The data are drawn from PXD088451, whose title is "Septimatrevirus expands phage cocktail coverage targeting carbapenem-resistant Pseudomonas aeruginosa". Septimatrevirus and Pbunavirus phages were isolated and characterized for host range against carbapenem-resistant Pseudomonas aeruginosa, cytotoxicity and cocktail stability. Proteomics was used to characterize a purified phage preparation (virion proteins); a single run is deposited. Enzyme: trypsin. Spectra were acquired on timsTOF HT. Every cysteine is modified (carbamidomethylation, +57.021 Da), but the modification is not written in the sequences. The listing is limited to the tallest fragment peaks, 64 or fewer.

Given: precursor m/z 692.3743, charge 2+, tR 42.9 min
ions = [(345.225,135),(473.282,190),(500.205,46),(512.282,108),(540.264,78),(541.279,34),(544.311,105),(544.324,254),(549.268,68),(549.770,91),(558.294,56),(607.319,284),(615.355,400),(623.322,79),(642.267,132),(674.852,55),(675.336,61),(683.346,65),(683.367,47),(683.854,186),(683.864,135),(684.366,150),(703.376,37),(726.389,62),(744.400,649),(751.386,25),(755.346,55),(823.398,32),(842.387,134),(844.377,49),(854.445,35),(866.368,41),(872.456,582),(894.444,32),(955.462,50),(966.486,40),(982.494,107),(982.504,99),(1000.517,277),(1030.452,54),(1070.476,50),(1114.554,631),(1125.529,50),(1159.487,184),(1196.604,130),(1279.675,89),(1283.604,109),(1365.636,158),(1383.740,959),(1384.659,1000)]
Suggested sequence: GLVNQQEAAQAVR [0.99]
Intensity explained: 63% | Cleavages seen: 9 of 12 | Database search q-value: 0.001 | Termini: one end was not made by the enzyme
Peak assignments:
345.225 y3
473.282 y4
500.205 int NQQE
512.282 b5
544.324 y5
549.268 y10-NH3++
549.770 y10-NH3++ isotope
607.319 y11++
615.355 y6
623.322 b6-NH3
683.367 parent-H2O++
683.854 parent-NH3++
726.389 y7-H2O
744.400 y7
823.398 b8-NH3
854.445 y8-H2O
872.456 y8
982.504 y9-H2O
1000.517 y9
1114.554 y10
1196.604 y11-NH3
1383.740 parent